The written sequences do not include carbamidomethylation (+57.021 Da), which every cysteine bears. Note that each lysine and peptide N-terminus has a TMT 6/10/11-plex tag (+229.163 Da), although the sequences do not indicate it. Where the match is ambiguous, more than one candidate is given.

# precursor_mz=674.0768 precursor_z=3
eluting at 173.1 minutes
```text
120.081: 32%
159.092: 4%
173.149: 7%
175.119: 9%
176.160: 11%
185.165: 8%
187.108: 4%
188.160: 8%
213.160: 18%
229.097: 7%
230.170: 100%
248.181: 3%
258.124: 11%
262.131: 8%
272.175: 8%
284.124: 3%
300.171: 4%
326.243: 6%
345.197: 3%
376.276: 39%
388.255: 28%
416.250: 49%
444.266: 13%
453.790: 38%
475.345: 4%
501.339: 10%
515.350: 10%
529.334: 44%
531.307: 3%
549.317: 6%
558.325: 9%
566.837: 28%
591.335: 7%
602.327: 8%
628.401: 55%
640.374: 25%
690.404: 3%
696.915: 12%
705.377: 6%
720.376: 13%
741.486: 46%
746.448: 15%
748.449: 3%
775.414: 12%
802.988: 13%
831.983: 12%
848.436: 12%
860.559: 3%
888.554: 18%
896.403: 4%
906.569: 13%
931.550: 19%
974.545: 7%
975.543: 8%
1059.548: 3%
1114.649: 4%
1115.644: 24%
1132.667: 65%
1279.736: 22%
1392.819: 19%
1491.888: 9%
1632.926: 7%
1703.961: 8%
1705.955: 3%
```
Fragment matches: y1 +K 376.28; y6 906.57; y6++ 453.79; y8 +PE 1132.67; y8++ 566.84; y9 +F 1279.74; y9++ 640.37; y10 +L 1392.82; y10++ 696.92; y11 +V 1491.89; y11++ 746.45; y12++ +I 802.99; b1 +W 416.25; b2 +I 529.33; b3 +V 628.40; b4 +L 741.49; b5 +F 888.55; b7 +PE 1114.65; y2-NH3 515.35; y8-NH3 1115.64; y8-NH3++ 558.33; a1 388.26; a2 501.34; a5 860.56; int IV-CO 185.17; int IV 213.16; int PEG 284.12; int IVL 326.24; F immonium 120.08; W immonium 159.09; intact tag 230.17
Matches:
1) WIVLFPEGGFLRK (prob. 0.99)
Modifications: only the fixed ones; Elemental formula: C94[13C]8H156N20[15N]2O20; Theoretical neutral mass: 2019.2075 Da; Intensity explained: 76%; Bond coverage: 7 of 12; Source protein: Acyl-CoA:lysophosphatidylglycerol acyltransferase 1 (LPGAT1, Q92604); Residues: 178-190; Species: Homo sapiens; Measured neutral mass: 2019.209 Da

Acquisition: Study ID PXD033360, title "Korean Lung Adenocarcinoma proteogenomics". Sample origin: Homo sapiens. Cryo-pulverized tissue lysed in 8 M urea, reduced, alkylated, LysC/trypsin digested, TMT 10-plex labelled, high-pH reversed-phase fractionated (24 fractions), nanoLC C18 50 cm, 180 min gradient, Q Exactive DDA HCD. The sample: material: lung tissue; clinical group: never-smoker lung adenocarcinoma without EGFR or ALK alteration; extract: tryptic peptides, high-pH reversed-phase fraction, global proteome; fraction: 13. Protease: trypsin. The spectra come from Q Exactive, and fragmentation was by HCD.